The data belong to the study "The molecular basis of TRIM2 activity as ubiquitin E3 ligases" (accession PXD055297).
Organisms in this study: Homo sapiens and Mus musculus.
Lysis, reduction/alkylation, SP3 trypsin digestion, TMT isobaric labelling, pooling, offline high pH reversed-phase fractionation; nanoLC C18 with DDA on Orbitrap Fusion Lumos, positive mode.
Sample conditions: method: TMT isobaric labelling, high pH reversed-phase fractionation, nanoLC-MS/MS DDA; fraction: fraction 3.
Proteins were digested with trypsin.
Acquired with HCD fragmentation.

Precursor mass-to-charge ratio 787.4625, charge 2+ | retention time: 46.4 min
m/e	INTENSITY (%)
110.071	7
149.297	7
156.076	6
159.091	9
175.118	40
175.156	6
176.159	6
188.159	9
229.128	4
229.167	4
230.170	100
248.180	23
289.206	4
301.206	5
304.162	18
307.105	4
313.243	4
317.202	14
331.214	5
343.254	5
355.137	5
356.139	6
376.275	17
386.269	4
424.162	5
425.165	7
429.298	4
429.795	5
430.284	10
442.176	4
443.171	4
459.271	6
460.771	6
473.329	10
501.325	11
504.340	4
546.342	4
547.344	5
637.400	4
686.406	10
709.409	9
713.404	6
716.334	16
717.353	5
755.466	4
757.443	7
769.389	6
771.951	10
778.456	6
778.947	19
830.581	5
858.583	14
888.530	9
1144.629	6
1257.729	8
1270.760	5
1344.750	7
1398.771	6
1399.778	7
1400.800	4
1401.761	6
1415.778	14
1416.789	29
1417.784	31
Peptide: [TMT6plex]-SIAK[TMT6plex]PWEER
Certainty: probable
Could also be: none close
Mods: a TMT 6/10/11-plex tag on the N-terminus and a TMT 6/10/11-plex tag on K4
Error: +4.7 ppm
Bond coverage: 6 of 8
Species: Mus musculus
Stretches of unproven order: P5-E7
Ions assigned: 159.091 (immonium W) | 175.118 (y1) | 230.170 (intact tag) | 289.206 (a1) | 304.162 (y2) | 317.202 (b1) | 429.795 (b4(2+)) | 430.284 (b2) | 473.329 (a3) | 501.325 (b3) | 716.334 (y5) | 778.456 (precursor-H2O(2+)) | 778.947 (precursor-NH3(2+)) | 830.581 (a4) | 858.583 (b4) | 1144.629 (y7) | 1257.729 (y8) | 1270.760 (b7) | 1399.778 (b8)